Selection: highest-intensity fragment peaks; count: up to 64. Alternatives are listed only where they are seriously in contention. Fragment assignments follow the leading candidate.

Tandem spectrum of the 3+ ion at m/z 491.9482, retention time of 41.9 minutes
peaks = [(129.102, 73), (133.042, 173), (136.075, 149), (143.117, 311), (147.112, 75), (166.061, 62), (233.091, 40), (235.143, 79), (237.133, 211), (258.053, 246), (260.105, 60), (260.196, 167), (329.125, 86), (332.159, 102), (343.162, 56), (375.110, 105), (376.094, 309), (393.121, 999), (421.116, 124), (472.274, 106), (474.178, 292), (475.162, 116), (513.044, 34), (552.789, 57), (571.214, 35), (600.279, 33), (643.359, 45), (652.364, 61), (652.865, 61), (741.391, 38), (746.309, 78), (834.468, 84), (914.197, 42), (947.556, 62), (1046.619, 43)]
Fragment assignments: 129.102 [y1-H2O] | 136.075 [imm. Y] | 143.117 [a2] | 147.112 [y1] | 260.196 [y2] | 472.274 [y4] | 643.359 [y11-H2O++] | 652.364 [y11++] | 652.865 [y11++ isotope] | 834.468 [y7] | 947.556 [y8] | 1046.619 [y9]
Top candidate: GIEQVLAKYPDIK (99%)
Mods: none | Precursor error: -0.8 ppm | Backbone bonds with an ion: 7 of 12 | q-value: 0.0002 | Organism: Mycolicibacterium smegmatis | Precursor neutral mass: 1472.823 Da | Residues the ladder does not order: G1-I2, E3-Q4, A7-Y9, P10-D11

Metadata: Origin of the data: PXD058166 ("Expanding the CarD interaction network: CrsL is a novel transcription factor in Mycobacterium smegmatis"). The sample originates from Mycolicibacterium smegmatis. Sample conditions: material: cells; genotype: wild type (untagged); time: stationary phase (24 h); medium: Middlebrook 7H9 with 0.2% glycerol and 0.05% Tween 80; extract: anti-FLAG immunoprecipitation eluate. Proteins were subjected to digestion with trypsin. Precursors were fragmented using HCD; instrument: Orbitrap Fusion Lumos.